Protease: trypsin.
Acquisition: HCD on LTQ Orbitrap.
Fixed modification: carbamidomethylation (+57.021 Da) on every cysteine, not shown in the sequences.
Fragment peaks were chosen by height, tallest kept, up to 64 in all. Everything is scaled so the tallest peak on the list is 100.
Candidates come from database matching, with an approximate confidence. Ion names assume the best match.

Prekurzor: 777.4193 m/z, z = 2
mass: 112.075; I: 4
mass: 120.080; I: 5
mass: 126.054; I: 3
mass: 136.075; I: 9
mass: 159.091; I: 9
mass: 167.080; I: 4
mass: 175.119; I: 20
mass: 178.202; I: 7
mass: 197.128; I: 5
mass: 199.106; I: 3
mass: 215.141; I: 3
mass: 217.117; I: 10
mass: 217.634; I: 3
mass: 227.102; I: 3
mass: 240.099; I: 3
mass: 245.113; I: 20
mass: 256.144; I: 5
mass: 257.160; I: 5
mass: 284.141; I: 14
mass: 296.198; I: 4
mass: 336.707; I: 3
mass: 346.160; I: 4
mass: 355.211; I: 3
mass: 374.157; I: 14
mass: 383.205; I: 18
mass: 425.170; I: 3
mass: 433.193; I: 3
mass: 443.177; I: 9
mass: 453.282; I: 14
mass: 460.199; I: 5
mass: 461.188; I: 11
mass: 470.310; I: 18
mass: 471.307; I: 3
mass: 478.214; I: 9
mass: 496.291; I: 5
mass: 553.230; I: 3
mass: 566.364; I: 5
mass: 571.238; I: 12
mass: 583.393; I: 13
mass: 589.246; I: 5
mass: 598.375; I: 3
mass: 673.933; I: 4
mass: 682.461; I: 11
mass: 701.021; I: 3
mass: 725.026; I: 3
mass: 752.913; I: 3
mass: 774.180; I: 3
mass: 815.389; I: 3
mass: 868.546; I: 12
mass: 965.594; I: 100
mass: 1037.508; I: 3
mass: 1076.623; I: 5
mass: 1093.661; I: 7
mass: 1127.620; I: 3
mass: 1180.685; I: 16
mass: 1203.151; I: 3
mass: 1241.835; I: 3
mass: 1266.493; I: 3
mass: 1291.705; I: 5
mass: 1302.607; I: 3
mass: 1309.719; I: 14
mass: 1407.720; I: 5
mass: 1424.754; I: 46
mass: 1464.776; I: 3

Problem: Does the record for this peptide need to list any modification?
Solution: Affirmative: dimethylation on the N-terminus.

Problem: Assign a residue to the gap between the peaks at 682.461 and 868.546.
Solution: The gap amounts to 186.085; the matching residue is tryptophan (W) at residue mass 186.079.

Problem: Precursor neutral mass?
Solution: 1552.824 Da = 2 × (m/z − 1.00728).

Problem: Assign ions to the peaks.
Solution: 175.119: y1 +R; 470.310: y4 +PVV; 583.393: y5 +L; 682.461: y6 +V; 868.546: y7 +W; 965.594: y8 +P; 1093.661: y9 +Q; 1180.685: y10 +S; 1309.719: y11 +E; 1424.754: y12 +D; 245.113: b2 +[Dimethyl]-TD; 374.157: b3 +E; 461.188: b4 +S; 589.246: b5 +Q; 257.160: y2-NH3; 453.282: y4-NH3; 566.364: y5-NH3; 1076.623: y9-NH3; 1407.720: y12-NH3; 227.102: b2-H2O; 443.177: b4-H2O; 571.238: b5-H2O; 217.117: a2; 346.160: a3; 433.193: a4; 197.128: PV internal; 256.144: PW-CO internal; 284.141: PW internal; 296.198: PVV internal; 383.205: PWV internal; 496.291: PWVL internal; 159.091: imm W

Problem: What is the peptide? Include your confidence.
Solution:
  [Dimethyl]-TDESQPWVLPVVR (fairly high, 90%)

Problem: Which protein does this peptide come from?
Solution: Aspartate aminotransferase, cytoplasmic (Got1, P05201), residues 43 to 55.

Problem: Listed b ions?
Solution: b2, b3, b4 and b5.

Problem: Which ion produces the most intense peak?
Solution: m/z 965.594 is labelled y8, which refers to the last 8 residues (PWVLPVVR), charge 1+.